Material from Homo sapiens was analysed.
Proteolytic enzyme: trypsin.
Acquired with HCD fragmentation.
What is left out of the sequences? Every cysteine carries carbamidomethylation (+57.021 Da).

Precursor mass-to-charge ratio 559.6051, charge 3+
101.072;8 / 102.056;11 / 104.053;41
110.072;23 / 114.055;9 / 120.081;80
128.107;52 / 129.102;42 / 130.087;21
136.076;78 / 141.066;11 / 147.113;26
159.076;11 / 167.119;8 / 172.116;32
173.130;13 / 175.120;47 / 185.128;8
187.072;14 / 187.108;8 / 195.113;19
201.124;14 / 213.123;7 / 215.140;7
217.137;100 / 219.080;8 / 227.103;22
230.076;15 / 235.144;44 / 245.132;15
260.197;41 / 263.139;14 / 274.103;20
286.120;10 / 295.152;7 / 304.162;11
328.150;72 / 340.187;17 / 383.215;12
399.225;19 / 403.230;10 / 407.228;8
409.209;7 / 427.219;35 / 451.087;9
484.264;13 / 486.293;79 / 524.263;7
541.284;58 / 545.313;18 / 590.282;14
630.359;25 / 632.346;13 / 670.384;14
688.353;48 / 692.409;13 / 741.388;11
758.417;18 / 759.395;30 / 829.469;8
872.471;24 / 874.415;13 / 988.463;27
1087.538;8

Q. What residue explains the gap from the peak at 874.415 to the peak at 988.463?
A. The difference is 114.048, which corresponds to asparagine (N), residue mass 114.043.

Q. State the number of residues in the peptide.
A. Its length is 15 residues.

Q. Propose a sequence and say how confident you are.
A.
1. [Acetyl]-LGDVYVNDAFGTAHR, probability 0.99

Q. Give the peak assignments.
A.
mz,ion
175.12,y1+
383.22,y3+
484.26,y4+
541.28,y5+
688.35,y6+
759.40,y7+
874.42,y8+
988.46,y9+
1087.54,y10+
213.12,b2+
328.15,b3+
427.22,b4+
590.28,b5+
295.15,y2-NH3+
524.26,y5-NH3+
195.11,b2-H2O+
409.21,b4-H2O+
128.11,a1+
185.13,a2+
399.23,a4+
141.07,internal-GT-H2O
159.08,internal-GT
187.07,internal-DA
230.08,internal-ND
235.14,internal-VY-CO
263.14,internal-VY
110.07,imm. H
120.08,imm. F
136.08,imm. Y

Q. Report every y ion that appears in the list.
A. y1, y3, y4, y5, y6, y7, y8, y9 and y10.

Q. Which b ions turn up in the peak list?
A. b2, b3, b4 and b5.

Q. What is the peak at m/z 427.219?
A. The ion b4+ gives the peak at m/z 427.219; it corresponds to the first 4 residues (LGDV), charge 1+.

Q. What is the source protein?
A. Phosphoglycerate kinase 1 (PGK1, P00558), residues 157 to 171 (not unique: other genes encoding it, 1).